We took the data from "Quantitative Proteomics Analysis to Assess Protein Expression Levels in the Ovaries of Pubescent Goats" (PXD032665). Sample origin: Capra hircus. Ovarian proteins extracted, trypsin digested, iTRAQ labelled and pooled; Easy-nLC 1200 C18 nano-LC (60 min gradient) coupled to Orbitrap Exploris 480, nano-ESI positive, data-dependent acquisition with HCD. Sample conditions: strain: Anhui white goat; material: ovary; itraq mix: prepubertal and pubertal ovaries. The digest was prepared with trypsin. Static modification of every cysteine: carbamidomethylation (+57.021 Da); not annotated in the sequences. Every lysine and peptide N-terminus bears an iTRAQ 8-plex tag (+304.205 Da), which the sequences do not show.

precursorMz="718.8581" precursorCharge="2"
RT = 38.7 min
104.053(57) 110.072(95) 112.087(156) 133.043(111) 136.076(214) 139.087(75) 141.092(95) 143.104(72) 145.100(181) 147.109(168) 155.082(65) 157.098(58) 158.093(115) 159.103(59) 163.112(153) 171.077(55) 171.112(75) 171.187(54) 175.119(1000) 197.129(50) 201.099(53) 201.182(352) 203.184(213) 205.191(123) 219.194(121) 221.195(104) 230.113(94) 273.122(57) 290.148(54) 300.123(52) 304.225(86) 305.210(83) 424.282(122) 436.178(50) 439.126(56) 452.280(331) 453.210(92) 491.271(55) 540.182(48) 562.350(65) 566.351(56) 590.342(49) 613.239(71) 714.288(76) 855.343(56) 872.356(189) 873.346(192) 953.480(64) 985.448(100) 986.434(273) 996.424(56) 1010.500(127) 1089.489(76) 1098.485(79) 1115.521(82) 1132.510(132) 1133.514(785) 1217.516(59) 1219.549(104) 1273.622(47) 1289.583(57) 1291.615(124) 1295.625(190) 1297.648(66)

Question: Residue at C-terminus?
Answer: The residue is arginine (R).

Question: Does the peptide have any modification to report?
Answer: No, none to report.

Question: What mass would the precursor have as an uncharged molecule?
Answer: Take the m/z, subtract 1.00728, multiply what remains by 2, and you get 1435.702 Da.

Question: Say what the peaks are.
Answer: 175.12 is y1+ | 290.15 is y2+ | 453.21 is y3+ | 613.24 is y4+ | 714.29 is y5+ | 872.36 is y7+ | 985.45 is y8+ | 452.28 is b1+ | 158.09 is y1-NH3+ | 273.12 is y2-NH3+ | 436.18 is y3-NH3+ | 424.28 is a1+ | 439.13 is internal CYD | 112.09 is R-NH3 immonium | 133.04 is C(cam) immonium | 136.08 is Y immonium | 305.21 is whole tag

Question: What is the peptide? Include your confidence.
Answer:
#1 FLGTTCYDR: 99%